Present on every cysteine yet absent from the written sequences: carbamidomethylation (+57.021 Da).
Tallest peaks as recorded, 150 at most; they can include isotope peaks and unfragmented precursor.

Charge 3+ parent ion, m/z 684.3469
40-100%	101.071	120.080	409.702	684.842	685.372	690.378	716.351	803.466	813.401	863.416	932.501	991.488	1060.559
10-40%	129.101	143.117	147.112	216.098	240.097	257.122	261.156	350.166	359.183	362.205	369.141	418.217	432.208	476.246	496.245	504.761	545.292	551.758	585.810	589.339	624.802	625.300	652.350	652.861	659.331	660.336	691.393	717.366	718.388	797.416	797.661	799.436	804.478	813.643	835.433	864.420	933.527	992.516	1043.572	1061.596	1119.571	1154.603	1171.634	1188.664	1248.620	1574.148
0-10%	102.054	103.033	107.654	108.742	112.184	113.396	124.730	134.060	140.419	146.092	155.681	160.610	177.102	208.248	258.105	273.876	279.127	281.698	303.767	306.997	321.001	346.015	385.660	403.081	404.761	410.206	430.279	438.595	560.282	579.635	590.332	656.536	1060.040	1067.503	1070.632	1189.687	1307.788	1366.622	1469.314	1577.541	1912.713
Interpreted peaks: y1 +K at 147.112, y2 +N at 261.156, y3 +T at 362.205, y4 +N at 476.246, y5 +L at 589.339, y6 +T at 690.378, y7 +I at 803.466, y8 +E at 932.501, y9 +Q at 1060.559, b3 +M(ox)RQ at 432.208, b4 +L at 545.292, b5 +N at 659.331, b6 +G at 716.351, b7 +F at 863.416, b8 +Q at 991.488, b8²⁺ at 496.245, b9²⁺ +Q at 560.282, b10²⁺ +E at 624.802, y1-H2O at 129.101, y10-H2O²⁺ at 585.810, b6-NH3²⁺ at 350.166, b9-NH3²⁺ at 551.758, int(NT) at 216.098, Imm-Q at 101.071, Imm-E at 102.054, Imm-F at 120.080, b10²⁺ iso1 at 625.300, b5 iso1 at 660.336, b7 iso1 at 864.420
Potential peptides:
* M(ox)RQLNGFQQEITLNTNK [high]
Molecular formula: C86H143N27O29S
Calculated mass: 2050.0266 Da
Precursor error: -3.8 ppm
Share of listed intensity explained: 51%
Bonds covered: 14 of 16
Protein: Nesprin-2 (SYNE2, Q8WXH0)
Order not fixed by the main ion series: M1-Q3

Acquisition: Origin (species): Homo sapiens. The digest was prepared with trypsin. The experiment used HCD for fragmentation.